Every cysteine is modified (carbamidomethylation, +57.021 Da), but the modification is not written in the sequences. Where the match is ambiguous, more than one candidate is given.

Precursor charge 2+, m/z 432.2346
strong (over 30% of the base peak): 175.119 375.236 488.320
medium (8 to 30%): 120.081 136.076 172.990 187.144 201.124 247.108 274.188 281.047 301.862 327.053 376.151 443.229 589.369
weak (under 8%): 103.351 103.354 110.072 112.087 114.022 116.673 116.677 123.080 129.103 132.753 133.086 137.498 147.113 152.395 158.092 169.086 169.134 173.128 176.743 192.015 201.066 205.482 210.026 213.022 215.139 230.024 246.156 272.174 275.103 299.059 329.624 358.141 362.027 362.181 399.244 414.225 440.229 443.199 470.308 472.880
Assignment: [Gln->pyro-Glu]-QYTLTVR [very high]
Mods: cyclisation to pyroglutamate on the N-terminus | Precursor error: -0.3 ppm | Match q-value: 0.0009 | Precursor neutral mass: 862.455 Da
Annotation: 112.087 is Imm-R-NH3; 136.076 is Imm-Y; 158.092 is y1-NH3; 173.128 is int. TV-CO; 175.119 is y1; 187.144 is int. TL-CO; 201.124 is int. TV; 215.139 is int. TL; 247.108 is a2; 274.188 is y2; 275.103 is b2; 358.141 is b3-H2O; 375.236 is y3; 376.151 is b3; 470.308 is y4-H2O; 488.320 is y4; 589.369 is y5

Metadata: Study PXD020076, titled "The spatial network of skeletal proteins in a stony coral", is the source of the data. The sample is from Stylophora pistillata. Bleached skeletal powder cross-linked with BS3 (5 or 10 mM), decalcified in 0.5 M EDTA into soluble and insoluble fractions, SDS-PAGE stacked, in-gel trypsin digestion; C18 reversed-phase LC-MS/MS on Q Exactive HF, cross-link search. The sample: material: skeleton (cleaned skeletal powder); treatment: BS3 cross-linking; extract: EDTA-soluble skeletal organic matrix. The protease used was trypsin. The data come from Q Exactive HF.